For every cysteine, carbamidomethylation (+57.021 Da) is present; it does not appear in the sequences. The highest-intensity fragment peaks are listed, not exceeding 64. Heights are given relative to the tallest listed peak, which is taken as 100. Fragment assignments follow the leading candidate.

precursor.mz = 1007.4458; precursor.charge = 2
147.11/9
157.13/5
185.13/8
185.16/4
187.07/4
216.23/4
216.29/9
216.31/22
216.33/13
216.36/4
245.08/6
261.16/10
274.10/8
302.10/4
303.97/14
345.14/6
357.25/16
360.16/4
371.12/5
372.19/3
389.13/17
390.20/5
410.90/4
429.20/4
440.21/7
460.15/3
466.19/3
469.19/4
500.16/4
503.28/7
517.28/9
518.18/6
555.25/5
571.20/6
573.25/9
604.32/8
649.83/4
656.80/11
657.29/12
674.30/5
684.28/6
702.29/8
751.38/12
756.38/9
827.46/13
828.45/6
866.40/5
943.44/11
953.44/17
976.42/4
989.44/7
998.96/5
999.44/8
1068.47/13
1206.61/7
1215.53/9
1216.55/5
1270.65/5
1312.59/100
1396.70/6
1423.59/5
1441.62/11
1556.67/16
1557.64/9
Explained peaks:
* 147.11 = y1 +K
* 357.25 = y3 +PI
* 517.28 = y4 +C
* 604.32 = y5 +S
* 751.38 = y6 +F
* 866.40 = y7 +D
* 953.44 = y8 +S
* 1068.47 = y9 +D
* 1215.53 = y10 +F
* 1312.59 = y11 +P
* 656.80 = y11^2
* 1441.62 = y12 +E
* 1556.67 = y13 +D
* 185.13 = b2 +LA
* 573.25 = b6
* 702.29 = b7 +E
* 440.21 = b5-18
* 555.25 = b6-18
* 684.28 = b7-18
* 157.13 = a2
* 674.30 = a7
* 187.07 = int. GE
* 245.08 = int. ED
* 274.10 = int. SGE
* 302.10 = int. GED
* 345.14 = int. ASGE
* 360.16 = int. PFD
* 389.13 = int. SGED
Leading candidate: LASGEDEPFDSDFSCPIK (prob. 0.99)
Mods: only the fixed ones | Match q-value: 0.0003 | Taxon: Bos taurus | Measured neutral mass: 2012.877 Da | Order not shown by the fragments: L1-A2, S3-E5, P16-I17

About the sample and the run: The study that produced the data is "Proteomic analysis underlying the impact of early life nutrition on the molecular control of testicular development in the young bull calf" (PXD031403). The biological material was derived from Bos taurus. Sample details: material: testes parenchyma. Peptides were produced with trypsin as the protease. Instrument: Q Exactive (fragmentation by HCD).